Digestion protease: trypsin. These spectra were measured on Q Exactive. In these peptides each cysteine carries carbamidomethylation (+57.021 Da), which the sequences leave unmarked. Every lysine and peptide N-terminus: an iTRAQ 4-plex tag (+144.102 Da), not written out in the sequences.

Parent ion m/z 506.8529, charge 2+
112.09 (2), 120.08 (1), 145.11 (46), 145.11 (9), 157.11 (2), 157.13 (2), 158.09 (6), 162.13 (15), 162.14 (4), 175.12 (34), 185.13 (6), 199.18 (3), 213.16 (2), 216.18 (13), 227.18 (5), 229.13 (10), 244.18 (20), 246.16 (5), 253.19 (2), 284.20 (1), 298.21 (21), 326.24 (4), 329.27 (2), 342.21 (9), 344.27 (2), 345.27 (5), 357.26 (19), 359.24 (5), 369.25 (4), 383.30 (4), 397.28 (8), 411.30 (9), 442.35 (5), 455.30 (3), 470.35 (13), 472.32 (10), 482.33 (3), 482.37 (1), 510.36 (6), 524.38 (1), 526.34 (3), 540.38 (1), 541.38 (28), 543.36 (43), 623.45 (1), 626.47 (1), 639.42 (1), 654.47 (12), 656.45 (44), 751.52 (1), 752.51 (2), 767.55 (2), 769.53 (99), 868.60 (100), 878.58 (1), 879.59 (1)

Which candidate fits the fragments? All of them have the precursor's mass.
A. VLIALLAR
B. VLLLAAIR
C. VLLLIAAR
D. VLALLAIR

The answer is A.

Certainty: 0.99
Peaks accounted for: {"175.12": "y1", "246.16": "y2", "359.24": "y3", "472.32": "y4", "543.36": "y5", "656.45": "y6", "769.53": "y7", "244.18": "b1", "357.26": "b2", "470.35": "b3", "541.38": "b4", "654.47": "b5", "767.55": "b6", "157.11": "y1-H2O", "158.09": "y1-NH3", "229.13": "y2-NH3", "342.21": "y3-NH3", "455.30": "y4-NH3", "526.34": "y5-NH3", "639.42": "y6-NH3", "752.51": "y7-NH3", "216.18": "a1", "329.27": "a2", "442.35": "a3", "626.47": "a5", "157.13": "int IA-CO", "185.13": "int IA", "199.18": "int LI-CO", "227.18": "int LI", "298.21": "int LIA", "369.25": "int ALLA", "411.30": "int LIAL", "112.09": "imm. R-NH3", "145.11": "whole tag"}